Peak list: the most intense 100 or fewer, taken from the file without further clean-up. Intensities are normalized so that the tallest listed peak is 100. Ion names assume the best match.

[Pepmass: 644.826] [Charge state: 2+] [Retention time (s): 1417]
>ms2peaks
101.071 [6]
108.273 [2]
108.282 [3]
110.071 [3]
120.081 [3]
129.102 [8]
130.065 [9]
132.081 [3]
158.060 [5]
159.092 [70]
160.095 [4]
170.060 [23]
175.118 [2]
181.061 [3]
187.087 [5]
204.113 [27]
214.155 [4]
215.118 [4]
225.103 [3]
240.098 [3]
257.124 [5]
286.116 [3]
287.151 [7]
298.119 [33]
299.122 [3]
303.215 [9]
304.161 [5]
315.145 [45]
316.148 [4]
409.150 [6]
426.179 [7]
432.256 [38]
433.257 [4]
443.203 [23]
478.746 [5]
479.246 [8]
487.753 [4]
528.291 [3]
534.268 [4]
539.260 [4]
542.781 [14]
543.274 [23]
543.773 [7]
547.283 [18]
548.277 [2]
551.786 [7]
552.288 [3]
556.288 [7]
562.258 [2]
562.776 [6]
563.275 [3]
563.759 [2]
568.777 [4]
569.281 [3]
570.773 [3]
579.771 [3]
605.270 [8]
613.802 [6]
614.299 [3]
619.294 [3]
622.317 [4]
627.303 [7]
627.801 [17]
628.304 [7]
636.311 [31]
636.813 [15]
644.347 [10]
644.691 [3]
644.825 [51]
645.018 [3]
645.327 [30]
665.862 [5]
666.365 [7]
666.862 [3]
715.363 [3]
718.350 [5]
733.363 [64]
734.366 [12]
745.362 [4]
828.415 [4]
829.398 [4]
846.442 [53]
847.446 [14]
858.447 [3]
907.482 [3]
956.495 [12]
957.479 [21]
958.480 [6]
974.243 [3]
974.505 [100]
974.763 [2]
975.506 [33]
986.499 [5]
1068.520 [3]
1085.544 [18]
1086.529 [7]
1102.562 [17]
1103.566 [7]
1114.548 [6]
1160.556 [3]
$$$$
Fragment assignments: 101.07 (imm(Q)) | 129.10 (y1-H2O) | 159.09 (imm(W)) | 160.10 (imm(W) 13C) | 257.12 (int. QQ) | 287.15 (a2) | 298.12 (b2-NH3) | 299.12 (b2-NH3 13C) | 303.22 (y2) | 315.15 (b2) | 316.15 (b2 13C) | 426.18 (b3-NH3) | 432.26 (y3) | 433.26 (y3 13C) | 443.20 (b3) | 478.75 (y7-H2O++) | 479.25 (y7-NH3++) | 487.75 (y7++) | 528.29 (a4) | 539.26 (b4-NH3) | 542.78 (y8-H2O++) | 543.27 (y8-NH3++) | 543.77 (y8-NH3++ 13C) | 547.28 (y4) | 551.79 (y8++) | 552.29 (y8++ 13C) | 556.29 (b4) | 636.31 (p-NH3++) | 636.81 (p-NH3++ 13C) | 644.83 (p++) | 645.33 (p++ 13C) | 733.36 (y5) | 734.37 (y5 13C) | 846.44 (y6) | 847.45 (y6 13C) | 956.50 (y7-H2O) | 957.48 (y7-NH3) | 958.48 (y7-NH3 13C) | 974.51 (y7) | 975.51 (y7 13C) | 1085.54 (y8-NH3) | 1102.56 (y8) | 1103.57 (y8 13C)
Top hit: WQQIWDERK (99%)
Theoretical neutral mass: 1287.6360 Da; Explained intensity: 75%; From protein: Leucine--tRNA ligase (leuS, B2UM29); Location: 17-25; Taxon: Akkermansia muciniphila; Measured neutral mass: 1287.637 Da

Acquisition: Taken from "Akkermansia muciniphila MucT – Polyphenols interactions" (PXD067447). Sampled organism(s): Akkermansia muciniphila ATCC BAA-835. Experimental condition: strain: MucT (ATCC BAA-835); material: cells; medium: basal medium; treatment: vehicle control; time: 12 h. Protease used: trypsin. Which instrument and fragmentation? Orbitrap Exploris 480 and HCD.